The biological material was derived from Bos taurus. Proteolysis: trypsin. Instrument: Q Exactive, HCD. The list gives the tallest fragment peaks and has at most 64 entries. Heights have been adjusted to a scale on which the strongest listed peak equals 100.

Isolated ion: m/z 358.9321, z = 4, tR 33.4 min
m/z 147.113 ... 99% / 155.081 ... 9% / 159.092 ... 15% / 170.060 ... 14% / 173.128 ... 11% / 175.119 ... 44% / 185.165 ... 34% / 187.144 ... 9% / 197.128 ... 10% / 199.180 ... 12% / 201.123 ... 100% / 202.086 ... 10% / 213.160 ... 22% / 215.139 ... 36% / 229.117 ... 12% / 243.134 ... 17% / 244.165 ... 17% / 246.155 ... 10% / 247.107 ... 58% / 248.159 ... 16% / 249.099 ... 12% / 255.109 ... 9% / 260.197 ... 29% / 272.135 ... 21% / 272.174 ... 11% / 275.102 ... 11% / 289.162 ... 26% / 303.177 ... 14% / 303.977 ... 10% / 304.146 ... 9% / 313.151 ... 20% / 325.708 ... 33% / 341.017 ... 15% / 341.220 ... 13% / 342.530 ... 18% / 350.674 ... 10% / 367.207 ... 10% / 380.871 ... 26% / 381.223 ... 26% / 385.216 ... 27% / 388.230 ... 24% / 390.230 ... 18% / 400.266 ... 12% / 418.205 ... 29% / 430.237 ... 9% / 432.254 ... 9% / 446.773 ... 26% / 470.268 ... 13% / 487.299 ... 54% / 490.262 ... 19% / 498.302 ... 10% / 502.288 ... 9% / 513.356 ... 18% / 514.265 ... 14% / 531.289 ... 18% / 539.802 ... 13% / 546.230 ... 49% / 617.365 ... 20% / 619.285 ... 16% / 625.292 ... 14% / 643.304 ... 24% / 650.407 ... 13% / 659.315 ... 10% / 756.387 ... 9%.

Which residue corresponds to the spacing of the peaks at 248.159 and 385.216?
The match is histidine (H): gap 137.057, residue mass 137.059.

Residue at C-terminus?
K, lysine.

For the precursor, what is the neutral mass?
1431.699 Da; that is (m/z − 1.00728) times 4.

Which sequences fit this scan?
EYDRLLEEHTK
Match confidence: 99%

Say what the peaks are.
y1: 147.113
y2: 248.159
y3: 385.216
y4: 514.265
y5: 643.304
y6: 756.387
y8³⁺: 342.530
y9³⁺: 380.871
y3-H2O: 367.207
y5-H2O: 625.292
y5-H2O²⁺: 313.151
b2-H2O: 275.102
b4-H2O: 546.230
b5-H2O: 659.315
internal-DRLL: 498.302